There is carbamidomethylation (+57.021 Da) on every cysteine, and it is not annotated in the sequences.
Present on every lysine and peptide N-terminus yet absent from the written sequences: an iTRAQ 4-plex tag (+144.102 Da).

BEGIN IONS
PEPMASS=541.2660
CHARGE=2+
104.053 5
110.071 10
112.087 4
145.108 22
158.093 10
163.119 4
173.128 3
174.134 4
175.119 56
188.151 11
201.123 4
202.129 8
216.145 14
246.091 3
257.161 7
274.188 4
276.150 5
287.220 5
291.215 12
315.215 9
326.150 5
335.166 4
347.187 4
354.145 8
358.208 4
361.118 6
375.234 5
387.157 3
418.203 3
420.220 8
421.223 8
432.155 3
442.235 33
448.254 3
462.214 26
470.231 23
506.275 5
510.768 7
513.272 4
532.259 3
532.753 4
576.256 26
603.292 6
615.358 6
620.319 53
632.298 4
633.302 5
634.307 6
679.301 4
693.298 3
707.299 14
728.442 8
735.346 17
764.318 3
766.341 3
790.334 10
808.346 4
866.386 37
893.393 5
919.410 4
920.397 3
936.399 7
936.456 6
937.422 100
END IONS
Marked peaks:
ion	m/z
y1	175.119
y2	274.188
y3	375.234
y4	506.275
y5	620.319
y6	735.346
y7	866.386
b1	216.145
b2	347.187
b3	462.214
b4	576.256
b5	707.299
b6	808.346
y1-17	158.093
y2-17	257.161
y3-17	358.208
y5-17	603.292
b6-18	790.334
a1	188.151
a5	679.301
p-18^2	532.259
p-17^2	532.753
int(TV-28)	173.128
int(TV)	201.123
int(NM)	246.091
int(MDN)	361.118
imm M	104.053
imm R-17	112.087
whole tag	145.108
Candidate sequences:
1. AMDNMTVR	99%
Elemental formula: C40[13C]3H76N13[15N]O14S2
Monoisotopic mass: 1080.5178 Da
Matched intensity: 53%
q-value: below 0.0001
From protein: Adrenodoxin, mitochondrial (Fdx1, P46656)
Residues: 163-170
Observed mass: 1080.517 Da

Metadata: This one is from Mus musculus. Proteins were proteolysed with trypsin. Mass spectrometer: Q Exactive.